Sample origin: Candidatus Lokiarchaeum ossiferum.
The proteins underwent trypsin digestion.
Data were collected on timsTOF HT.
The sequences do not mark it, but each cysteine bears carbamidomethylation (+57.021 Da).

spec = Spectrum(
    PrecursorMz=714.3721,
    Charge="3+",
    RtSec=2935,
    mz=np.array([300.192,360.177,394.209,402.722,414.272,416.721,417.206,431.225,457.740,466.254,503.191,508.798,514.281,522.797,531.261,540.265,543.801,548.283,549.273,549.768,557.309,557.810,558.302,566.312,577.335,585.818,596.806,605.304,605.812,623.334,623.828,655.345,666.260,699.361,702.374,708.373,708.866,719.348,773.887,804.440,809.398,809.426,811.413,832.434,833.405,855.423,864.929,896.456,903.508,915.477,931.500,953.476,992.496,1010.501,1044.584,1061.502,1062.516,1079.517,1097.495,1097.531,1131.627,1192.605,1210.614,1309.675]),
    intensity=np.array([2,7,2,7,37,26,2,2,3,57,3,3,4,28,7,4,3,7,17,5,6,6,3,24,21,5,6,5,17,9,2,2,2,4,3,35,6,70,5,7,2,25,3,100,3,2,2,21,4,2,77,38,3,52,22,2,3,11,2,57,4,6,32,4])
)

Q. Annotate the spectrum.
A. 414.272: y4+; 577.335: y5+; 708.373: y6+; 809.426: y7+; 896.456: y8+; 953.476: y9+; 1010.501: y10+; 1097.531: y11+; 549.273: y11++; 1210.614: y12+; 605.812: y12++; 1309.675: y13+; 655.345: y13++; 548.283: b4+; 605.304: b5+; 719.348: b6+; 360.177: b6++; 832.434: b7+; 416.721: b7++; 931.500: b8+; 466.254: b8++; 1044.584: b9+; 522.797: b9++; 1131.627: b10+; 566.312: b10++; 623.334: b12++; 300.192: y3-NH3+; 992.496: y10-H2O+; 1079.517: y11-H2O+; 540.265: y11-H2O++; 1192.605: y12-H2O+; 596.806: y12-H2O++; 531.261: b4-NH3+; 457.740: b8-NH3++; 514.281: b9-NH3++; 557.309: b10-H2O++; 585.818: b11-H2O++; 708.866: b14-NH3++; 773.887: b15-H2O++; 855.423: b16-H2O++; 804.440: a7+; 903.508: a8+; 557.810: b10-H2O++ iso1

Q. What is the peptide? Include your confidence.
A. {"RDLYGNIVLSGGSTMYPGLK": "very high"}